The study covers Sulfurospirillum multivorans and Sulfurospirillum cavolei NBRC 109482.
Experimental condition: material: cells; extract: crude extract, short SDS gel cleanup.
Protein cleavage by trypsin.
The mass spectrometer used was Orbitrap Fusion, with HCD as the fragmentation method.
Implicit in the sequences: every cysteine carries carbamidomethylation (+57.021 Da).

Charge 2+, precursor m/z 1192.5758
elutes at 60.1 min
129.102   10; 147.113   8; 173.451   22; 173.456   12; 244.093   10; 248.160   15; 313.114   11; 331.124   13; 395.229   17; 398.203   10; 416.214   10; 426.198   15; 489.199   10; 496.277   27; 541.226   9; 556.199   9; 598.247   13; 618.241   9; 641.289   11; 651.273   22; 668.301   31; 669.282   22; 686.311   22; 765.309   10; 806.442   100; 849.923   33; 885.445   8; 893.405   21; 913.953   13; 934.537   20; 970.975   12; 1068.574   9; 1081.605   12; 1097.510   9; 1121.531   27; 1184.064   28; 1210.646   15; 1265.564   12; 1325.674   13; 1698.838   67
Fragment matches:
m/z 147.113: y1
m/z 248.160: y2
m/z 395.229: y3
m/z 496.277: y4
m/z 806.442: y7
m/z 934.537: y8
m/z 1081.605: y9
m/z 1210.646: y10
m/z 1325.674: y11
m/z 1698.838: y14
m/z 849.923: y14^2+
m/z 885.445: y15^2+
m/z 913.953: y16^2+
m/z 970.975: y17^2+
m/z 244.093: b3
m/z 331.124: b4
m/z 686.311: b8
m/z 129.102: y1-18
m/z 313.114: b4-18
m/z 426.198: b5-18
m/z 541.226: b6-17
m/z 598.247: b7-17
m/z 668.301: b8-18
m/z 669.282: b8-17
m/z 1184.064: parent-17^2+
m/z 489.199: int PFED
m/z 618.241: int PFEDE
m/z 765.309: int PFEDEF
Interpretation: GGESLNGAPFEDEFKPNVTFTK (0.99)
Calculated mass: 2383.1332 Da | Bonds covered: 15 of 21 | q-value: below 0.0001 | Protein match: Peptidyl-prolyl cis-trans isomerase (SMUL_0171, A0AA86DX08) | Residues whose order the peaks leave open: G1-E3, P9-E11, P16-V18